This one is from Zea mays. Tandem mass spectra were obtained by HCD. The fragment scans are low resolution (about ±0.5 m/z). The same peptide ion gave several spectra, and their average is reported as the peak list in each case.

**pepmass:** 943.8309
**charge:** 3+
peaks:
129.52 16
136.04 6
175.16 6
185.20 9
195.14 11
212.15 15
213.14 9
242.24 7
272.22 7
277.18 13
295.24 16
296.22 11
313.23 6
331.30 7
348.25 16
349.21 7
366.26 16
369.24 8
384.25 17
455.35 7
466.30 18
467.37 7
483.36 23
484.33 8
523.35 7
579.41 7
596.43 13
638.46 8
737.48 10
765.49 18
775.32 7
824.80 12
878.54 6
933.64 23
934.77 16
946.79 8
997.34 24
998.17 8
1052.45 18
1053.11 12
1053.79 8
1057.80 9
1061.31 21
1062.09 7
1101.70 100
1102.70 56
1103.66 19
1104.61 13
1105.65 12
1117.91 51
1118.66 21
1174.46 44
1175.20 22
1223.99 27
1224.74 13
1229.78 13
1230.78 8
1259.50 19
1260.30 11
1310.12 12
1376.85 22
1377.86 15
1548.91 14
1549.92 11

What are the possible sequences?
NPTAVILQTEDVGDFKPAPVVASFSAR 99%

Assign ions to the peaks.
175.16 [y1+], 195.14 [b2-NH3+], 212.15 [b2+], 242.24 [b5++], 295.24 [b3-H2O+], 313.23 [b3+], 366.26 [b4-H2O+], 369.24 [y7++], 384.25 [b4+], 455.35 [a5+], 466.30 [b5-NH3+], 483.36 [b5+], 484.33 [b5+ isotope], 579.41 [b6-NH3+], 596.43 [b6+], 638.46 [y6+], 737.48 [y7+], 775.32 [y15++], 824.80 [y16++], 933.64 [y9+], 934.77 [y9+ isotope], 946.79 [y18++], 997.34 [y19++], 1061.31 [y20++], 1101.70 [y11+], 1102.70 [y11+ isotope], 1117.91 [y21++], 1174.46 [y22++], 1223.99 [y23++], 1229.78 [y12+], 1230.78 [y12+ isotope], 1259.50 [y24++], 1310.12 [y25++], 1376.85 [y13+], 1377.86 [y13+ isotope], 1548.91 [y15+], 1549.92 [y15+ isotope]

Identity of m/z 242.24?
It is b5++ at m/z 242.24: the first 5 residues (NPTAV), charge 2+.